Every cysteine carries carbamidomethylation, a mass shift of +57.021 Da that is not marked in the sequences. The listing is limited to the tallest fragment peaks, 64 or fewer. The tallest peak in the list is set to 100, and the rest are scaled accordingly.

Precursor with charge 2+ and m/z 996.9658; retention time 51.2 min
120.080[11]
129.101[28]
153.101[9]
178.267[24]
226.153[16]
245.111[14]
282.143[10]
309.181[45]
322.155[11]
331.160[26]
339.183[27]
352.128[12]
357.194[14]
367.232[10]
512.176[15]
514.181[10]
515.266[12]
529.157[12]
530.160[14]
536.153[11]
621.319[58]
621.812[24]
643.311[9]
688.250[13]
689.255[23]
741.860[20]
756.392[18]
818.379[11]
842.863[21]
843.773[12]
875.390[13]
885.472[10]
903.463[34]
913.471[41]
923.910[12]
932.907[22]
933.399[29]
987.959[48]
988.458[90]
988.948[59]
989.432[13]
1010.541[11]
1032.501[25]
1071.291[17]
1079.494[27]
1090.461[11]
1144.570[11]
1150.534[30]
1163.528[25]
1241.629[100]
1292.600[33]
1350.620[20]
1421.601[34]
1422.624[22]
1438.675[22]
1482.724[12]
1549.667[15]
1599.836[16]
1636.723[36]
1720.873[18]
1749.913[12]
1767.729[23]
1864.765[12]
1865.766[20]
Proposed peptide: KPMSQEEMEFIQRGGPE (prob. 90%)
Modifications: none
Cleavages seen: 13 of 16
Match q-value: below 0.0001
Peaks accounted for:
y2 245.111
y5 515.266
y6 643.311
y7 756.392
y8 903.463
y9 1032.501
y10 1163.528
y11 1292.600
y12 1421.601
y13 1549.667
y14 1636.723
y15 1767.729
y16^2 932.907
b2 226.153
b3 357.194
b9 1090.461
b11 1350.620
y8-18 885.472
y15-18^2 875.390
y16-18^2 923.910
b3-18 339.183
parent-18^2 987.959
parent-17^2 988.458
Imm-F 120.080

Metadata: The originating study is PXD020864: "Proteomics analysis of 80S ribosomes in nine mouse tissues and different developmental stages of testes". This sample is of Mus musculus origin. Experimental condition: material: kidney; time: adult; extract: 80S ribosome (monosome) proteins. Enzymatic digestion was performed using trypsin. Instrument: Orbitrap Fusion Lumos (fragmentation by HCD).